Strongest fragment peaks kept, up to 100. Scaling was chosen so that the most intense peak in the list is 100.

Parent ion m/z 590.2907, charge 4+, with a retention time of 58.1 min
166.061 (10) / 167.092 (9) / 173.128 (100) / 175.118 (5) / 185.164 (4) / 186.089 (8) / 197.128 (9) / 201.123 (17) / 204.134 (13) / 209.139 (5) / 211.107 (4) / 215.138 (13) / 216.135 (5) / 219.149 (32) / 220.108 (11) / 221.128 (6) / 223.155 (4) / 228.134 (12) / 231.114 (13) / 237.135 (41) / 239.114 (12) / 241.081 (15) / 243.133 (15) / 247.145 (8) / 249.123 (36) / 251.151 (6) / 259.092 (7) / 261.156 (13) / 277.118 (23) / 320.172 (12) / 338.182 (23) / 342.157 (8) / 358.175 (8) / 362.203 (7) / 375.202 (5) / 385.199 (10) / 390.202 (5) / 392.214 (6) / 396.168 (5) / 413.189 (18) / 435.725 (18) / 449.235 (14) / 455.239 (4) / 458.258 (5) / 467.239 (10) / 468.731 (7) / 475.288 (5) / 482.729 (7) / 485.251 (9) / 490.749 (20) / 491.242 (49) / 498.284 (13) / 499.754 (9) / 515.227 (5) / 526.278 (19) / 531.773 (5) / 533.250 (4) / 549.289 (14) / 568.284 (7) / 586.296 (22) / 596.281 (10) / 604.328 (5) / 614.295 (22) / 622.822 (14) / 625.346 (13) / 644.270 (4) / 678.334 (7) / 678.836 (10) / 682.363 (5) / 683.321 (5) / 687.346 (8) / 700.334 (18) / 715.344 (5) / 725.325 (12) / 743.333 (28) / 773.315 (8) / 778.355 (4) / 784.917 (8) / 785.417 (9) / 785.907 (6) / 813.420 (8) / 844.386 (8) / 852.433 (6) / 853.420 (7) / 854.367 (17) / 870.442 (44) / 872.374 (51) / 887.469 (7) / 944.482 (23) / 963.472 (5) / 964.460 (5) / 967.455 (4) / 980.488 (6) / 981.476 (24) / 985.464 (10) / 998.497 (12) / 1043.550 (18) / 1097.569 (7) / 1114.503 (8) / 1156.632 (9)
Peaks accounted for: no assignments
What it could be: unknown
Observed mass: 2357.134 Da

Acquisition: Source species: Escherichia coli. Digest: trypsin. Acquired on Q Exactive with HCD.